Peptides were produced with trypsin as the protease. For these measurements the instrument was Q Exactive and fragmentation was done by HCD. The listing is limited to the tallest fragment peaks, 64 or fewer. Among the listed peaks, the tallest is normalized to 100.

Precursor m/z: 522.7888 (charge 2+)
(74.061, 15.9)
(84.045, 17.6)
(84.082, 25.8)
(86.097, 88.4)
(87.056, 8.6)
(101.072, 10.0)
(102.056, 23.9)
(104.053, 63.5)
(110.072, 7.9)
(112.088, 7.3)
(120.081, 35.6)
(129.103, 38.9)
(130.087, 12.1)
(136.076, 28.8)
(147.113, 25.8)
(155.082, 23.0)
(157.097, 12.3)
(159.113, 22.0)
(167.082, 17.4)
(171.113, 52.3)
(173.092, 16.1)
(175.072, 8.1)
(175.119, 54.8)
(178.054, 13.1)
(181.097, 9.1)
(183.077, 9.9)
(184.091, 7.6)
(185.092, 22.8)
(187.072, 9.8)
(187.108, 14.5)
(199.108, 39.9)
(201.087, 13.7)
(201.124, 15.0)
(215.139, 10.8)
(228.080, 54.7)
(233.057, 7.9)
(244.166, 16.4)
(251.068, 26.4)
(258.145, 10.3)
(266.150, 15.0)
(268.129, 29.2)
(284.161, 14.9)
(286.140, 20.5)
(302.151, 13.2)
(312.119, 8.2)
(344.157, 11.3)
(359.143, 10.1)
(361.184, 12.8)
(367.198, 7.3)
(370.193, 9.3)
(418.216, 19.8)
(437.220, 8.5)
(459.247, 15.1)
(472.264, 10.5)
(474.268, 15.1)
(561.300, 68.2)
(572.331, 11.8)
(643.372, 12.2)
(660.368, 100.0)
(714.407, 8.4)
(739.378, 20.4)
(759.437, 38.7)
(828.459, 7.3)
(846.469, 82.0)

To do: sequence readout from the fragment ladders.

Neutral mass 1043.563 Da (precursor m/z 522.7888, 2+).

y series, reading in from the C-terminus, initial value water plus a proton (19.018):
y1 175.119: +156.101 = R
y(n) 361.184: +186.065 = a gap, perhaps W, or A + D, or E + G
y(n) 474.268: +113.084 = L/I
y(n) 561.300: +87.032 = S
y(n) 660.368: +99.068 = V
y(n) 759.437: +99.069 = V
y(n) 846.469: +87.032 = S
Going from the last y ion to the whole peptide (MH+): 198.10 = a gap, perhaps P + T

b series | from N-terminus | start H+ (1.007):
b2 199.108: +198.101 = a gap, perhaps P + T
b3 286.140: +87.032 = S

These singly charged ions give only part of the sequence: {198.101}SVVSL{186.065}R. Each L may be isoleucine.

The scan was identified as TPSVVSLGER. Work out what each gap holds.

TP weighs 198.100, for the gap of 198.101.
GE weighs 186.064, for the gap of 186.065.
Whole peptide: calculated 1043.561 Da, measured 1043.563.

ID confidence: 99%
Explained peaks: a(1) = 74.061 | imm(E-H2O) = 84.045 | imm(L/I) = 86.097 | imm(E) = 102.056 | imm(R-NH3) = 112.088 | PS-CO internal = 157.097 | SV-CO internal = 159.113 | PS-H2O internal = 167.082 | a(2) = 171.113 | y(1) = 175.119 | b(2)-H2O = 181.097 | PS internal = 185.092 | GE internal = 187.072 | SV internal = 187.108 | b(2) = 199.108 | SL internal = 201.124 | a(3) = 258.145 | PSV-H2O internal = 266.150 | b(3)-H2O = 268.129 | PSV internal = 284.161 | b(3) = 286.140 | y(3)-NH3 = 344.157 | y(3) = 361.184 | b(4)-H2O = 367.198 | y(9)^2 = 472.264 | y(4) = 474.268 | y(5) = 561.300 | y(6) = 660.368 | y(7) = 759.437 | y(8)-H2O = 828.459 | y(8) = 846.469